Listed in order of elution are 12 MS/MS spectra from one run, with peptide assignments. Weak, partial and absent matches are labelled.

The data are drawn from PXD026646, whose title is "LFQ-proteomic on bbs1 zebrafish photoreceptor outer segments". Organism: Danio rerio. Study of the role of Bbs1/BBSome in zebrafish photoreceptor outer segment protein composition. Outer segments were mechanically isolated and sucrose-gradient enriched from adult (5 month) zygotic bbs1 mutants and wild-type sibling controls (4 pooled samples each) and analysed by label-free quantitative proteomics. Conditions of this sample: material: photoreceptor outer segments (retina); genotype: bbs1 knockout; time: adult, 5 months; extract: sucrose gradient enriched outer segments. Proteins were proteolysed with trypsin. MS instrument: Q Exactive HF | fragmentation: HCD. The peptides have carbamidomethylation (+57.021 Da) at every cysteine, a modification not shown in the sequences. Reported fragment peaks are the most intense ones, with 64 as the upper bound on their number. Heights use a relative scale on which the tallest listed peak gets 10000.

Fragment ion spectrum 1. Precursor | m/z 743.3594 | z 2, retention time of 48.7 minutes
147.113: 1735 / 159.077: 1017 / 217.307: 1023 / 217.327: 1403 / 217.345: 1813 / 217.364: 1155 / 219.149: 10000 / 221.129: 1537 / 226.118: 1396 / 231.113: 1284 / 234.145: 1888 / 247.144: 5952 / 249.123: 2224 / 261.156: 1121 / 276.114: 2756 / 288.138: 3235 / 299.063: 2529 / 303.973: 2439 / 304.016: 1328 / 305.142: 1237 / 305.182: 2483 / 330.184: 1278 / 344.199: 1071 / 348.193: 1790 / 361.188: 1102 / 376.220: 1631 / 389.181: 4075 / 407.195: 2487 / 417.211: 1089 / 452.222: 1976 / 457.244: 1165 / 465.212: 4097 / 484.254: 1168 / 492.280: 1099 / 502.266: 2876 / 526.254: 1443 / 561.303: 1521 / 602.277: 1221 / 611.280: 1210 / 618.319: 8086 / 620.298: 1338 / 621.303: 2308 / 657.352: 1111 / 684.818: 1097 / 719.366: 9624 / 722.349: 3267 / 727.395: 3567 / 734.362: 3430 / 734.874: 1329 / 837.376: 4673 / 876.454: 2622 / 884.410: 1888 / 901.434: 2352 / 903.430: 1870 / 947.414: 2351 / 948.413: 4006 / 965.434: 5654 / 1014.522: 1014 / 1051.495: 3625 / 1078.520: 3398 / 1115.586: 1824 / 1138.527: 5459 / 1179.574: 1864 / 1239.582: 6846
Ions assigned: 147.113 -> y(1) +K | 261.156 -> y(2) +N | 465.212 -> y(4) +GM[+15.9949] | 621.303 -> y(6) +GV | 722.349 -> y(7) +T | 837.376 -> y(8) +D | 965.434 -> y(9) +Q | 1078.520 -> y(10) +I | 1179.574 -> y(11) +T | 159.077 -> b(2) +GT | 407.195 -> b(4) +FT | 901.434 -> y(9)-CH4SO | 947.414 -> y(9)-H2O | 948.413 -> y(9)-NH3 | 1014.522 -> y(10)-CH4SO | 288.138 -> b(3)-H2O | 389.181 -> b(4)-H2O | 502.266 -> b(5)-H2O | 903.430 -> b(9)-H2O
Interpretation: GTFTIQDTGVGM[+15.9949]NK selected as M+1
ID confidence: confident, 99%
Runners-up: none in contention
Elemental formula: C62H101N17O23S
Calculated monoisotopic mass: 1483.6977 Da
Protein: Heat shock protein 75 kDa, mitochondrial (trap1, A0A2R8RKV0)

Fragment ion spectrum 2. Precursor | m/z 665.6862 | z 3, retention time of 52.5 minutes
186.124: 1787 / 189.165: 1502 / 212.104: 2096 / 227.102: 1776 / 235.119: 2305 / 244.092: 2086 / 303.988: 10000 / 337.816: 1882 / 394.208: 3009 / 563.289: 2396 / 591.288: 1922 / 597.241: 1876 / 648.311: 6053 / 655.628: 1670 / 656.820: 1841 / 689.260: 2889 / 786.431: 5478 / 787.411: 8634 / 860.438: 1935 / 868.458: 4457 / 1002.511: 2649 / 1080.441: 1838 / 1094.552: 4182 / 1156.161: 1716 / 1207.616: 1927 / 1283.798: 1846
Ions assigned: 591.288 -> y(5) | 787.411 -> y(7) +PV | 394.208 -> y(7)^2+ | 868.458 -> b(8) | 1094.552 -> b(10) +PE
Interpretation: RGLQAVQDPELPVTNSNR selected as M+1
ID confidence: possible, 60%
Runners-up: something else (possible, 40%)

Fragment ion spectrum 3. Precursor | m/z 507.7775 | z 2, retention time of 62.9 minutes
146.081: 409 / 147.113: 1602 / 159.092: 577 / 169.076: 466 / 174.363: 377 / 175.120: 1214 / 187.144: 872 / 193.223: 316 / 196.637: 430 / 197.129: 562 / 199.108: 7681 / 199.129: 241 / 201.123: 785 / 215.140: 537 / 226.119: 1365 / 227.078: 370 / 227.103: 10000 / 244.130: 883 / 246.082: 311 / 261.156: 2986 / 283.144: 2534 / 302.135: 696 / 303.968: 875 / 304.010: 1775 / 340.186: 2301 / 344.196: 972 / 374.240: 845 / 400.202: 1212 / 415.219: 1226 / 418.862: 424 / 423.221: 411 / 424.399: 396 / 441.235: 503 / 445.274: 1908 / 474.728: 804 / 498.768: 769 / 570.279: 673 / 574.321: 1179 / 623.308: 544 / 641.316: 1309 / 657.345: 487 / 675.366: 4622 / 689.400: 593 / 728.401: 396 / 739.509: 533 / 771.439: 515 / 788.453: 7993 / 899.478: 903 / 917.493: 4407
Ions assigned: 147.113 -> y(1) +K | 261.156 -> y(2) +N | 374.240 -> y(3) +L | 445.274 -> y(4) +A | 574.321 -> y(5) +E | 675.366 -> y(6) +T | 788.453 -> y(7) +L | 917.493 -> y(8) +E | 227.103 -> b(2) +PE | 340.186 -> b(3) +L | 441.235 -> b(4) +T | 570.279 -> b(5) +E | 641.316 -> b(6) +A | 244.130 -> y(2)-NH3 | 899.478 -> y(8)-H2O | 423.221 -> b(4)-H2O | 623.308 -> b(6)-H2O | 199.108 -> a(2) | 498.768 -> p-H2O^2+ | 187.144 -> internal-LT-CO | 197.129 -> internal-LT-H2O | 215.140 -> internal-LT | 302.135 -> internal-TEA | 415.219 -> internal-LTEA
Interpretation: PELTEALNK
ID confidence: confident, 99%
Runners-up: none in contention
Elemental formula: C44H75N11O16
Calculated monoisotopic mass: 1013.5393 Da
Protein: Electron transfer flavoprotein subunit alpha (etfa, Q7ZUS9)
Termini: one end was not made by the enzyme

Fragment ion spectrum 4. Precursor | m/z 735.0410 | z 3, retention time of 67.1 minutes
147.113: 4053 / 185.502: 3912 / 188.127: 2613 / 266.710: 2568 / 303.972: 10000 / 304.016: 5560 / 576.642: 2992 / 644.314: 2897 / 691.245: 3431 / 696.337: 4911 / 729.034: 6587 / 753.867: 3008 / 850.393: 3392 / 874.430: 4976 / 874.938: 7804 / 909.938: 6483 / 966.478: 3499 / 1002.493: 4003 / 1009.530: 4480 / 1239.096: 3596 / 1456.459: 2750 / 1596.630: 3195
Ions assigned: 147.113 -> y(1) +K | 966.478 -> y(9) | 696.337 -> y(13)^2+ | 753.867 -> y(14)^2+ +D | 874.430 -> y(16)^2+ +LQ | 909.938 -> y(17)^2+ +A | 874.938 -> b(17)-H2O^2+ | 729.034 -> p-NH3^3+
Interpretation: QAALALQDGRPDAVSLCSMAK selected as M+1
ID confidence: probable, 90%
Runners-up: none in contention
Elemental formula: C91H156N28O31S2
Calculated monoisotopic mass: 2201.0933 Da
Protein: Isobutyryl-CoA dehydrogenase, mitochondrial (acad8, Q7ZYY0)

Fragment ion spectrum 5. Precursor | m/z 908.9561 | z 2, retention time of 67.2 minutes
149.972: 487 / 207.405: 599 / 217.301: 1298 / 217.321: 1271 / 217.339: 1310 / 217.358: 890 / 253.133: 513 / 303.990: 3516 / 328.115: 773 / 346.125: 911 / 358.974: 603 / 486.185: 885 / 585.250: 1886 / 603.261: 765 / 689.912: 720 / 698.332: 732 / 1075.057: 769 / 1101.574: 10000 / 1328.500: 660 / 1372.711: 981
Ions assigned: 1101.574 -> y(9) | 1372.711 -> y(12) +SAI | 346.125 -> b(3) +DTE | 603.261 -> b(6) +VSA | 328.115 -> b(3)-H2O | 585.250 -> b(6)-H2O | 698.332 -> b(7)-H2O
Interpretation: DTEVSAIPQNSQLTWK
ID confidence: probable, 90%
Runners-up: none in contention
Elemental formula: C79H125N21O28
Calculated monoisotopic mass: 1815.9003 Da
Protein: Striatin-3 isoform X1 (strn3, A0A8M2B571)

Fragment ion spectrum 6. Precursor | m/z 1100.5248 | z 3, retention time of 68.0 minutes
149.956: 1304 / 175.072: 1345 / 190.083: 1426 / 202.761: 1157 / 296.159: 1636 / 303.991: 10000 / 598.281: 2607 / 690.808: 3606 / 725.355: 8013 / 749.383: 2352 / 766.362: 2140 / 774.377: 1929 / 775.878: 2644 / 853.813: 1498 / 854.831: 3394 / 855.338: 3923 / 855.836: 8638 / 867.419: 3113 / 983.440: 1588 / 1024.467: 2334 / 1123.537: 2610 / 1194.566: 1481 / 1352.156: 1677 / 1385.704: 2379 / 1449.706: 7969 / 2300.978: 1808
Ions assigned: 749.383 -> y(6) | 1024.467 -> y(8) +QM[+15.9949] | 1123.537 -> y(9) +V | 1194.566 -> y(10) +A | 1449.706 -> y(13) +PGT | 725.355 -> y(13)^2+ | 775.878 -> y(14)^2+ +T | 598.281 -> b(6) | 766.362 -> b(8) +PA | 867.419 -> b(9) +T | 1385.704 -> y(13)-CH4SO | 296.159 -> internal-PPT
Interpretation: STNPPTPATPQSPSADAQTPGTAVQM[+15.9949]TWSEVK selected as M+1
ID confidence: probable, 90%
Runners-up: none in contention
Elemental formula: C140H220N38O52S
Calculated monoisotopic mass: 3297.5460 Da
Protein: Solute carrier family 12 member 5 isoform X1 (slc12a5a, A0AC58JWE2)

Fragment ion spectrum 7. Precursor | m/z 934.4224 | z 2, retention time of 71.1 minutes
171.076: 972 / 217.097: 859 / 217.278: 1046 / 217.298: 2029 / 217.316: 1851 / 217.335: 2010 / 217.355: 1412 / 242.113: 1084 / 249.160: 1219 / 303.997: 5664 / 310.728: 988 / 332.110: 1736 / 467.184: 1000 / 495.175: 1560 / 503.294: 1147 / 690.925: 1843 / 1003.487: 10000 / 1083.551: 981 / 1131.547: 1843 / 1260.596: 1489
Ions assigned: -
Interpretation: unknown

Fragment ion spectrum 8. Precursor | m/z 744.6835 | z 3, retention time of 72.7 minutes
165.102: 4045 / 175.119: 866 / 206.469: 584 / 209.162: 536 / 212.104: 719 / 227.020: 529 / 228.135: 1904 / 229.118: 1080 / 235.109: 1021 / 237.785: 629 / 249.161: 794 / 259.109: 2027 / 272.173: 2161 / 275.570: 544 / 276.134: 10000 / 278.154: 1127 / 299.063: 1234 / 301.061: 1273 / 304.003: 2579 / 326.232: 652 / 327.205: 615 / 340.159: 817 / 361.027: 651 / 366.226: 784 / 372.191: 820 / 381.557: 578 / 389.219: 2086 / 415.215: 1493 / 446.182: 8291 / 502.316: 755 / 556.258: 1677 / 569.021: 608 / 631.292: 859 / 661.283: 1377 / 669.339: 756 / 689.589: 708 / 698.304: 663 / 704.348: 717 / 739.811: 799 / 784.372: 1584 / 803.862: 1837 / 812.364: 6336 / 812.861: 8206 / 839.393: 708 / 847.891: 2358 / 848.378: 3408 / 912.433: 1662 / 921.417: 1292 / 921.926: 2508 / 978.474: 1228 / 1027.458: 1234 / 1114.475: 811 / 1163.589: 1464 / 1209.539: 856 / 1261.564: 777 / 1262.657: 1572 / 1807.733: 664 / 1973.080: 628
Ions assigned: 278.154 -> y(2) +MK | 415.215 -> y(3) +H | 661.283 -> y(5) +MD | 812.364 -> y(13)^2+ | 847.891 -> y(14)^2+ +A | 921.417 -> y(15)^2+ +F | 276.134 -> b(2) +FQ | 389.219 -> b(3) +I | 698.304 -> y(11)-NH3^2+ | 803.862 -> y(13)-NH3^2+ | 259.109 -> b(2)-NH3 | 372.191 -> b(3)-NH3 | 812.861 -> y(13)^2+ isotope | 921.926 -> y(15)^2+ isotope
Interpretation: FQIFAPNQQQMHVMDHMK selected as M+2
ID confidence: probable, 85%
Runners-up: something else (unlikely, 15%)
Elemental formula: C98H148N28O26S3
Calculated monoisotopic mass: 2229.0282 Da
Protein: ES1 protein, mitochondrial (es1, Q90257)

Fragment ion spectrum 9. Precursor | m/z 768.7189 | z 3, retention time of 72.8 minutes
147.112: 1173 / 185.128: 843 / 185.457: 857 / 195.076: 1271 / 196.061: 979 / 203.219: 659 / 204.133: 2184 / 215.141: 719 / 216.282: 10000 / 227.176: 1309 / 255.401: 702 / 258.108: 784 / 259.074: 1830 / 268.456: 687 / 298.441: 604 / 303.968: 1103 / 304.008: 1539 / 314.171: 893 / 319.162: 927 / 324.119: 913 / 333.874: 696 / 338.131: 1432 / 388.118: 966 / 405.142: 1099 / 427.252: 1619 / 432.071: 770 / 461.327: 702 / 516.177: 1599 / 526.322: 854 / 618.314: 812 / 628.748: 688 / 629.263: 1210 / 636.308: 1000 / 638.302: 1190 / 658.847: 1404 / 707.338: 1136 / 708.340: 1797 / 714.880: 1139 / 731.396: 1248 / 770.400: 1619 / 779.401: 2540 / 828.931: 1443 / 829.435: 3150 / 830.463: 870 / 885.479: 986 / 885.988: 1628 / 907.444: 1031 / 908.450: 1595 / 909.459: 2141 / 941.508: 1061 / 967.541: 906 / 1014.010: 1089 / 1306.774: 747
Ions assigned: 147.112 -> y(1) +K | 618.314 -> y(5) | 731.396 -> y(6) +L | 830.463 -> y(7) +V | 967.541 -> y(8) +H | 714.880 -> y(12)^2+ | 779.401 -> y(13)^2+ +E | 828.931 -> y(14)^2+ +V | 885.479 -> y(15)^2+ +L | 1014.010 -> y(17)^2+ +EQ | 770.400 -> y(13)-H2O^2+ | 259.074 -> b(2)-H2O | 388.118 -> b(3)-H2O | 516.177 -> b(4)-H2O | 629.263 -> b(5)-H2O | 314.171 -> internal-ELA | 405.142 -> internal-M[+15.9949]EQ | 829.435 -> y(14)^2+ isotope | 885.988 -> y(15)^2+ isotope
Interpretation: EM[+15.9949]EQLVELANYHVLSQQQK selected as M+1
ID confidence: confident, 99%
Runners-up: none in contention
Elemental formula: C99H159N27O34S
Calculated monoisotopic mass: 2302.1263 Da
Protein: Sodium calcium exchanger 1h (slc8a1a, Q32SG8)

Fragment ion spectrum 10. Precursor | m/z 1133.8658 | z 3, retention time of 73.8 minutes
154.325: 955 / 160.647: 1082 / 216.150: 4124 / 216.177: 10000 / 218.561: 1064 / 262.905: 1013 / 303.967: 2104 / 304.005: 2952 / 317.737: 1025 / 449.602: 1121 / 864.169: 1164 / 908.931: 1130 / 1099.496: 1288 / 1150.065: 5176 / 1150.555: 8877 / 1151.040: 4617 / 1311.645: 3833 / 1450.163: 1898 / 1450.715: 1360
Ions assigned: 908.931 -> y(16)^2+ | 1150.065 -> y(21)^2+ | 1311.645 -> y(24)^2+ +PLL | 1099.496 -> b(10)
Interpretation: DQGAQM[+15.9949]EPLLPAVQSPASDSERQDEEAVLDR selected as M+2
ID confidence: possible, 55%
Runners-up: something else (possible, 45%)

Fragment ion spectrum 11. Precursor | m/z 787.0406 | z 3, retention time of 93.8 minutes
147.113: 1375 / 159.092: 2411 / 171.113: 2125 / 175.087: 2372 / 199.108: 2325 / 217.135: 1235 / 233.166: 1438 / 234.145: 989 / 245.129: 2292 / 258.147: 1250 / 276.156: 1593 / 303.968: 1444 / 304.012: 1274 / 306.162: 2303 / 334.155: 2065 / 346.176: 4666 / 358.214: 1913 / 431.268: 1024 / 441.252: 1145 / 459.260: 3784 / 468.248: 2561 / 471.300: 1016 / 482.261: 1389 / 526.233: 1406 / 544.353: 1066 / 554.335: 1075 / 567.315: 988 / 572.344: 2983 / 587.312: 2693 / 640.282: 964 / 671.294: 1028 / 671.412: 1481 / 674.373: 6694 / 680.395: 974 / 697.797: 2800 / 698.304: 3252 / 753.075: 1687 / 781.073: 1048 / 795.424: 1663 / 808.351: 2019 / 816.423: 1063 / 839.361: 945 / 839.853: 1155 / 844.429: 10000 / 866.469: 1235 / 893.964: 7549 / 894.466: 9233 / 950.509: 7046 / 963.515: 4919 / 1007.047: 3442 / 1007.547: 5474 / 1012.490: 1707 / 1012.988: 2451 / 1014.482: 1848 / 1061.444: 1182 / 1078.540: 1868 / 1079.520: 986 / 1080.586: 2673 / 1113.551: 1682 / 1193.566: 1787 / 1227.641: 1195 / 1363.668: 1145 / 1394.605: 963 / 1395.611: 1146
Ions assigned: 147.113 -> y(1) +K | 234.145 -> y(2) +S | 468.248 -> y(4) +SF | 567.315 -> y(5) +V | 680.395 -> y(6) +L | 795.424 -> y(7) +D | 866.469 -> y(8) +A | 963.515 -> y(9) +P | 482.261 -> y(9)^2+ | 1078.540 -> y(10) +D | 1193.566 -> y(11) +D | 1363.668 -> y(13) +GL | 1012.490 -> y(18)^2+ | 334.155 -> b(2) +FW | 671.294 -> b(5) +AHE | 808.351 -> b(6) +H | 526.233 -> b(8)^2+ +WG | 640.282 -> b(10)^2+ +LD | 1394.605 -> b(11) +D | 697.797 -> b(11)^2+ | 839.361 -> b(14)^2+ +PAD | 306.162 -> a(2) | 159.092 -> immonium W | 698.304 -> b(11)^2+ isotope | 1012.988 -> y(18)^2+ isotope | 1395.611 -> b(11) isotope
Interpretation: FWAHEHWGLDDPADLVSFSK selected as M+2
ID confidence: confident, 99%
Runners-up: none in contention
Elemental formula: C111H149N27O31
Calculated monoisotopic mass: 2356.0913 Da
Protein: 4-aminobutyrate aminotransferase, mitochondrial isoform X1 (abat, A0AC58IH31)

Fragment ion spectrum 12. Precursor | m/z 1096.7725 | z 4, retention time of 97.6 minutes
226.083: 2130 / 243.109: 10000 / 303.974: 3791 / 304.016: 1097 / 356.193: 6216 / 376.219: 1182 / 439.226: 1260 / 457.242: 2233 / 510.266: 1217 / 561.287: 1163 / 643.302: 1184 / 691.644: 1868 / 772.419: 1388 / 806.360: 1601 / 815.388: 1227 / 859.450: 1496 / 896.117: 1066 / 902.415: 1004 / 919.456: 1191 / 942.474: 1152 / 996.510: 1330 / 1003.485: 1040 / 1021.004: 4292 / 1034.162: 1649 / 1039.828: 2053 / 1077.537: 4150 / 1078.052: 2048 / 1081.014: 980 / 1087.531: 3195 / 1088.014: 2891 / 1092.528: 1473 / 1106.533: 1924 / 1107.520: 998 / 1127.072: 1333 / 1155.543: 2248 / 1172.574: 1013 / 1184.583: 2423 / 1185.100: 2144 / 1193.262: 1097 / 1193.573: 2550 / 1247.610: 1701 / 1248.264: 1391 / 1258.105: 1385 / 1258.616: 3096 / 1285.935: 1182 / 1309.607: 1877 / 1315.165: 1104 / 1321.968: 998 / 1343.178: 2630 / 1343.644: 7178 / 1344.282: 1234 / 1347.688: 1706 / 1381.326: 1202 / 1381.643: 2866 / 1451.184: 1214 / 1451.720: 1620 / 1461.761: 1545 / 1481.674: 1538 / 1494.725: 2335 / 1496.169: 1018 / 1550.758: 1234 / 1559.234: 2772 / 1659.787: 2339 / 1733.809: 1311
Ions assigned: 376.219 -> y(3) +TQK | 772.419 -> y(7) | 243.109 -> b(2) +NQ | 356.193 -> b(3) +L | 457.242 -> b(4) +T | 643.302 -> b(6) +AD | 806.360 -> b(7) +Y | 919.456 -> b(8) +L | 226.083 -> b(2)-NH3 | 439.226 -> b(4)-H2O | 510.266 -> b(5)-H2O | 902.415 -> b(8)-NH3
Interpretation: NQLTADYLMSIESSEGLM[+15.9949]DVIGTHVLSEGTYHTPEAVTQK selected as M+3
ID confidence: unlikely, 35%
Runners-up: NQLTADYLM[+15.9949]SIESSEGLMDVIGTHVLSEGTYHTPEAVTQK selected as M+3 (unlikely, 25%); something else (possible, 40%)